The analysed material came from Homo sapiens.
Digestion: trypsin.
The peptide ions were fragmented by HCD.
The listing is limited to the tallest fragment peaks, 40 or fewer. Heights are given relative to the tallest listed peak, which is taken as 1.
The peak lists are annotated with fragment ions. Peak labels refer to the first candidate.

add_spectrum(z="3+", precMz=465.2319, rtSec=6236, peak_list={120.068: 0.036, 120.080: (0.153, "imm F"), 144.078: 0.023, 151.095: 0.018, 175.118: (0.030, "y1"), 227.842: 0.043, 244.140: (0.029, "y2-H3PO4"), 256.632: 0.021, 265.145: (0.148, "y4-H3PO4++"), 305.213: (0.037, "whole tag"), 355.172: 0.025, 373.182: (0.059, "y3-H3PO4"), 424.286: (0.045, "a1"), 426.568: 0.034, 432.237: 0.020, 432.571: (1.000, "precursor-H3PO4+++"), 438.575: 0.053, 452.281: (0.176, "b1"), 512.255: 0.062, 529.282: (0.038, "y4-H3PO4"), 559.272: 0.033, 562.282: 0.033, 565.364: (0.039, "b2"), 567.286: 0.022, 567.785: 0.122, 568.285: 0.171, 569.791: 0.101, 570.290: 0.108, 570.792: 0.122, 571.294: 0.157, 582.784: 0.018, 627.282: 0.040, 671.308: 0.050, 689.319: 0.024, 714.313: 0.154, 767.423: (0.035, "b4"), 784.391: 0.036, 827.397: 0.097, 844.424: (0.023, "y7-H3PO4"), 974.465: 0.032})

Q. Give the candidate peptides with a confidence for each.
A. (tmtpro)-FISDRES(ph)R
How sure: 0.99

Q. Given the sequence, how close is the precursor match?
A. The calculated m/z comes out at 465.2314, for an error of +1.1 ppm.

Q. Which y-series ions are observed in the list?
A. y1.

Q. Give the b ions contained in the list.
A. b1, b2 and b4.